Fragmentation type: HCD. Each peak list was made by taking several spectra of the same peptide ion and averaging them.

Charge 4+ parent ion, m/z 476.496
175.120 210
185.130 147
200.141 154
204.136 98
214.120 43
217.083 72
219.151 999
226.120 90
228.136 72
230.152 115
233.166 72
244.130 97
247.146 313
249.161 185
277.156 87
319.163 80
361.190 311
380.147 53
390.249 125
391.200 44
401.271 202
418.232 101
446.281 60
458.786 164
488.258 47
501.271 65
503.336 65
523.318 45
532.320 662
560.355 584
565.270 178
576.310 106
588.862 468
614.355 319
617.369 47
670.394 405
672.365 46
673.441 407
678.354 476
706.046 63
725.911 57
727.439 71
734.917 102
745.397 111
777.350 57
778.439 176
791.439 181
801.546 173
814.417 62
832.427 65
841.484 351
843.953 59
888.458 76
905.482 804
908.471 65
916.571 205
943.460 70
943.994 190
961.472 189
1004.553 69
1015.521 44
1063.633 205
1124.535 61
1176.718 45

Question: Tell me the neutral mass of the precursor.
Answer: Taking the proton mass 1.00728 off the m/z and then multiplying by 4 gives 1901.955 Da.

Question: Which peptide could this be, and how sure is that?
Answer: AEM[Oxidation]SEYLFDKLGLSKR
Confidence: near certain
Alternatives: n/a

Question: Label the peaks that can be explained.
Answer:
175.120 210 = y1
185.130 147 = n/a
200.141 154 = n/a
204.136 98 = n/a
214.120 43 = n/a
217.083 72 = n/a
219.151 999 = n/a
226.120 90 = n/a
228.136 72 = n/a
230.152 115 = n/a
233.166 72 = n/a
244.130 97 = n/a
247.146 313 = n/a
249.161 185 = n/a
277.156 87 = n/a
319.163 80 = n/a
361.190 311 = n/a
380.147 53 = internal SEY
390.249 125 = y3
391.200 44 = internal FDK
401.271 202 = y7++
418.232 101 = n/a
446.281 60 = n/a
458.786 164 = y8++
488.258 47 = n/a
501.271 65 = n/a
503.336 65 = y4
523.318 45 = y9-H2O++
532.320 662 = y9++
560.355 584 = y5
565.270 178 = n/a
576.310 106 = n/a
588.862 468 = y10++
614.355 319 = n/a
617.369 47 = n/a
670.394 405 = y11++
672.365 46 = n/a
673.441 407 = y6
678.354 476 = n/a
706.046 63 = n/a
725.911 57 = y12-H2O++
727.439 71 = n/a
734.917 102 = y12++
745.397 111 = n/a
777.350 57 = n/a
778.439 176 = y13++
791.439 181 = n/a
801.546 173 = n/a
814.417 62 = n/a
832.427 65 = n/a
841.484 351 = n/a
843.953 59 = n/a
888.458 76 = n/a
905.482 804 = n/a
908.471 65 = n/a
916.571 205 = y8
943.460 70 = n/a
943.994 190 = n/a
961.472 189 = n/a
1004.553 69 = n/a
1015.521 44 = n/a
1063.633 205 = y9
1124.535 61 = n/a
1176.718 45 = y10